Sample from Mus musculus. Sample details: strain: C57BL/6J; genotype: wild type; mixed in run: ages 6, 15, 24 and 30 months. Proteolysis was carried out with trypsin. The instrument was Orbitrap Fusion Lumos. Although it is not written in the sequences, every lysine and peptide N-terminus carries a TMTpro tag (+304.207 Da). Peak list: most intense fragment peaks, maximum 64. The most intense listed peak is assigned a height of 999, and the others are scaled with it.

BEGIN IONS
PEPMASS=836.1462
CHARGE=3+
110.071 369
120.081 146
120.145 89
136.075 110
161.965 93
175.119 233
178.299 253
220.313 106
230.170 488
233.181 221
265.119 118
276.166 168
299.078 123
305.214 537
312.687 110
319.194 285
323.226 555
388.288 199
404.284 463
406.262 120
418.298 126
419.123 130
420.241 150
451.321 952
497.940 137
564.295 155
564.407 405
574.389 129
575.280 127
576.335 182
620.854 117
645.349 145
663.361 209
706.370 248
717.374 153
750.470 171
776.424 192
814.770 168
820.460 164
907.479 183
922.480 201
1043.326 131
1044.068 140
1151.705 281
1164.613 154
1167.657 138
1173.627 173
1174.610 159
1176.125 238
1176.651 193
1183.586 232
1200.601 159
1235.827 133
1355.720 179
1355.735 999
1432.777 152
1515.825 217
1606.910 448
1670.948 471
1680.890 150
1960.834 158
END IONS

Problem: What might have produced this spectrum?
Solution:
1. GKETTDDPVEYVLK, probability 99%

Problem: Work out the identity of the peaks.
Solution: 136.075 (Imm-Y), 305.214 (cleaved tag), 451.321 (y(1)), 564.407 (y(2)), 620.854 (b(6)^2+), 776.424 (b(9)^2+), 922.480 (b(11)^2+), 1151.705 (y(7)), 1355.735 (b(7)), 1680.890 (b(10))

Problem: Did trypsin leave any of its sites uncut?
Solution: n = 1; after K2.

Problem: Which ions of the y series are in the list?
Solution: y1, y2 and y7.

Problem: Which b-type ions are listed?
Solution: b6, b7, b9, b10 and b11.